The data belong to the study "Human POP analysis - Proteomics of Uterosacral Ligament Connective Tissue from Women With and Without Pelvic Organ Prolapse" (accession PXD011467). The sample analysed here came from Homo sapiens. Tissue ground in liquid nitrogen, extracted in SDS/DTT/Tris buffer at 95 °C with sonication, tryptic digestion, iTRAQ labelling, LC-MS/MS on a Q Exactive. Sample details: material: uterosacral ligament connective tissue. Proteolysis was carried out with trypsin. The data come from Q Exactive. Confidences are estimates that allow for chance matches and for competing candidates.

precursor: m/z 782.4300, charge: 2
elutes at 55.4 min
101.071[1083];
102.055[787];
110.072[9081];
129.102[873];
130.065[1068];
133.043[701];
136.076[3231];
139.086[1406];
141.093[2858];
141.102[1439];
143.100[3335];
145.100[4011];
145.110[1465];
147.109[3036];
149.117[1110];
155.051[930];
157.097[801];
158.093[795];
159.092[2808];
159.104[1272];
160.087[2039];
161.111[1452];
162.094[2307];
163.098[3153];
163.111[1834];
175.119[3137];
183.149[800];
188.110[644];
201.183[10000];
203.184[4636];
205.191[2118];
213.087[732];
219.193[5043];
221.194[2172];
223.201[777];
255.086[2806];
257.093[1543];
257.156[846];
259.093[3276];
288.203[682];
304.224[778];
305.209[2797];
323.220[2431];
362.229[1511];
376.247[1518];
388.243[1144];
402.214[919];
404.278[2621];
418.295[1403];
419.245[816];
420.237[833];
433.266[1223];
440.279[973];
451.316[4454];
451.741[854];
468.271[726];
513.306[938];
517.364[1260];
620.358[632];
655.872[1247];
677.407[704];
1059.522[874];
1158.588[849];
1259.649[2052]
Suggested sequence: [+304.2054]-TVTATFGYPFR - probable
PTMs: an iTRAQ 8-plex tag on the N-terminus | Cleavages seen: 5 of 10 | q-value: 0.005 | Protein's organism: Homo sapiens | Order not shown by the fragments: T3-A4, T5-Y8, P9-F10
Fragment assignments: Y immonium 136.08, y1-NH3 158.09, y1 175.12, cleaved tag 305.21, y3-NH3 402.21, y3 419.25, b4 677.41, y9 1059.52, y10 1158.59